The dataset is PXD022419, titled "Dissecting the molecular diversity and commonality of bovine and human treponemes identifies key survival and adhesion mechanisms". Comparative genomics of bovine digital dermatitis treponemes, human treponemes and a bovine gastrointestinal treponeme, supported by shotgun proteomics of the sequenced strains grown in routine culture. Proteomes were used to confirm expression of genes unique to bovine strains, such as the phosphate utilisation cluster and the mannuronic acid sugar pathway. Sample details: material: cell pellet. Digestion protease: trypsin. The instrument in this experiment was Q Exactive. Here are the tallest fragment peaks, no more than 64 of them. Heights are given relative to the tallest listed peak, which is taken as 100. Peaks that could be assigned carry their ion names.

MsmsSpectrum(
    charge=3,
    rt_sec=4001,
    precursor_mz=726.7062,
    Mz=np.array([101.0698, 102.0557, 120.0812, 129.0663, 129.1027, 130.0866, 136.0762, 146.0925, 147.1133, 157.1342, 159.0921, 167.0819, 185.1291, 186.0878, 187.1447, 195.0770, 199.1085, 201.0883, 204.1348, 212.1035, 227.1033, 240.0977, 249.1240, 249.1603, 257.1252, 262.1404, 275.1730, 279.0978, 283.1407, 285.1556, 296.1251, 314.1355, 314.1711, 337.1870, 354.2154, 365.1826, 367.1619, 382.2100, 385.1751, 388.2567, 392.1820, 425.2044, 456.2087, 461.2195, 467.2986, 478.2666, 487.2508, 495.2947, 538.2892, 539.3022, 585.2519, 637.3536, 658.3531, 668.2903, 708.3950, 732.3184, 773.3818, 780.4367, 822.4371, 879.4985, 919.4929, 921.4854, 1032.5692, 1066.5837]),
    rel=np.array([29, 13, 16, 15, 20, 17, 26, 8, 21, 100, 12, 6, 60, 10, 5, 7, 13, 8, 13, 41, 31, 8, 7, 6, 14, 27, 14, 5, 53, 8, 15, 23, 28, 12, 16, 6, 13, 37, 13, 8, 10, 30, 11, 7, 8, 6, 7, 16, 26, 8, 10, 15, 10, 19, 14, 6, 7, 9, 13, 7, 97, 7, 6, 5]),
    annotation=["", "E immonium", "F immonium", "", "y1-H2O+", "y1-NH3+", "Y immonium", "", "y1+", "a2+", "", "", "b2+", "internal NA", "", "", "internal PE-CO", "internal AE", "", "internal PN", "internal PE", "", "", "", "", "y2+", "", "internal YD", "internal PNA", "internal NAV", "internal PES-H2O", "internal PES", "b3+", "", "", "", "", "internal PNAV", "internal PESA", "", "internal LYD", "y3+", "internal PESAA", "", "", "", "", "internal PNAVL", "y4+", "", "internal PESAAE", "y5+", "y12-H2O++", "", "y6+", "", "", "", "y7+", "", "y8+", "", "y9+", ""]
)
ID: AIEFPESAAETLPNAVLYDK
Certainty: very strong
Mods: none; Molecular formula: C99H152N22O33; Calculated mass: 2177.0892 Da; Share of listed intensity explained: 74%; Backbone bonds with an ion: 11 of 19; From protein: ADP-ribosylglycohydrolase (HMPREF9195_01188, A0AA87NMG5); Position in protein: 131-150; Precursor neutral mass: 2177.097 Da; Order taken from the database: A1-I2, F4-T11